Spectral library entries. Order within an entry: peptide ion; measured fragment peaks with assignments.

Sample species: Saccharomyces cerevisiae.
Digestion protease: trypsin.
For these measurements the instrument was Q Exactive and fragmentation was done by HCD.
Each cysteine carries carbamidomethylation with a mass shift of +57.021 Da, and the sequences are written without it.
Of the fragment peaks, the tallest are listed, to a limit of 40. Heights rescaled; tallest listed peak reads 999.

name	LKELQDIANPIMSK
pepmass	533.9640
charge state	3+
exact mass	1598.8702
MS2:
120.080 [117]
129.101 [487] y1-H2O
136.076 [244]
147.112 [160] y1
183.150 [290] internal-PI-CO
186.086 [128] internal-AN
199.180 [261]
201.123 [258]
211.144 [318] internal-PI
234.145 [278] y2
242.186 [155] b2
244.092 [109] internal-QD
283.141 [105] internal-ANP
288.165 [296] y5++
325.188 [151] internal-NPI
328.162 [158]
342.184 [107] internal-PIM
364.203 [185] b6++
365.187 [538] y3
371.226 [141] b3
399.220 [100]
402.239 [105]
406.745 [128]
478.271 [146] y4
482.264 [131]
484.312 [103] b4
486.211 [98]
575.321 [999] y5
597.280 [135]
612.376 [96] b5
614.308 [161]
689.369 [418] y6
710.371 [168] b6-NH3
727.393 [906] b6
760.407 [461] y7
768.364 [98]
838.422 [237]
839.411 [555]
840.450 [138]
911.529 [100] b8
//
Est. probability: 0.99

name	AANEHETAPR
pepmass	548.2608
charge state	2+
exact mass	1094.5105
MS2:
84.018 [191]
84.081 [191]
91.860 [228]
93.722 [206]
110.071 [183] immonium H
129.065 [214]
129.102 [359]
132.458 [170]
143.083 [187] b2
186.924 [244]
324.771 [222]
344.527 [183]
355.679 [255] y6++
412.897 [211]
444.254 [300] y4
466.268 [215]
495.228 [283]
512.740 [333] y9++
573.297 [999] y5
710.355 [295] y6
958.563 [260]
//
Est. probability: 0.99

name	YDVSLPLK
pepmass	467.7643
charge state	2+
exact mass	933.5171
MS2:
70.066 [197] immonium P
72.081 [215] immonium V
84.045 [15]
84.081 [86] immonium K-NH3
86.097 [381] immonium L/I
102.055 [26]
110.071 [35]
119.049 [42]
120.081 [53]
129.102 [92] y1-H2O
130.086 [54] y1-NH3
136.076 [999] immonium Y
147.043 [35]
147.112 [198] y1
157.133 [16]
169.134 [24]
173.128 [153] internal-SL-CO
175.117 [52]
183.150 [62] internal-LP-CO
201.123 [78] internal-SL
207.114 [44]
211.144 [76] internal-LP
233.091 [175]
251.102 [172] a2
260.197 [39] y2
272.134 [31]
279.095 [193] b2
280.102 [29]
339.238 [33] y3-H2O
357.249 [465] y3
438.224 [197]
459.233 [68]
459.728 [65]
470.335 [60] y4
485.282 [49]
557.362 [126] y5
656.432 [162] y6
664.354 [41]
771.449 [158] y7
772.468 [51]
//
Est. probability: 0.99

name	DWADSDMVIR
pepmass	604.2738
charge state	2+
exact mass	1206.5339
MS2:
84.081 [52]
86.097 [191] immonium L/I
120.081 [96]
129.102 [66]
130.065 [275]
132.080 [250]
136.075 [168]
143.045 [305]
147.112 [43]
158.082 [50]
159.076 [42] internal-AD-CO
159.091 [120] immonium W
169.075 [45]
170.059 [80]
173.091 [69]
175.119 [221] y1
185.055 [61]
187.070 [39] internal-AD
187.086 [225]
191.117 [42]
201.086 [44]
219.113 [67]
239.080 [41]
256.112 [77]
263.139 [37]
271.175 [57] y2-NH3
274.118 [999] a2
284.102 [293] b2-H2O
288.202 [58] y2
302.113 [417] b2
373.151 [38] b3
382.176 [41]
387.271 [55] y3
499.298 [60]
518.311 [269] y4
633.337 [80] y5
720.369 [322] y6
725.391 [99]
835.395 [387] y7
906.432 [751] y8
//
Est. probability: 0.99

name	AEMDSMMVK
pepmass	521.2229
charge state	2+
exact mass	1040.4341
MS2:
72.081 [147] immonium V
84.044 [120] immonium E-H2O
84.081 [160] immonium K-NH3
86.097 [495]
101.071 [92]
102.055 [370] immonium E
104.053 [310] immonium M
110.071 [108]
120.081 [236]
129.102 [211] y1-H2O
130.087 [143] y1-NH3
136.076 [75]
143.118 [88]
147.112 [300] y1
155.081 [322]
159.090 [67]
167.080 [66]
173.091 [999] a2
175.118 [101]
201.087 [568] b2
219.079 [69] internal-SM
246.181 [157] y2
288.201 [67]
294.182 [73]
299.063 [82]
301.058 [96]
316.093 [96] internal-MDS-H2O
331.140 [49]
334.105 [171] internal-MDS
350.120 [59] internal-SMM
377.221 [97] y3
465.145 [114] internal-MDSM
466.278 [54]
467.282 [95]
508.265 [46] y4
538.319 [76]
539.310 [55]
595.289 [155] y5
710.313 [202] y6
841.356 [293] y7
//
Est. probability: 0.99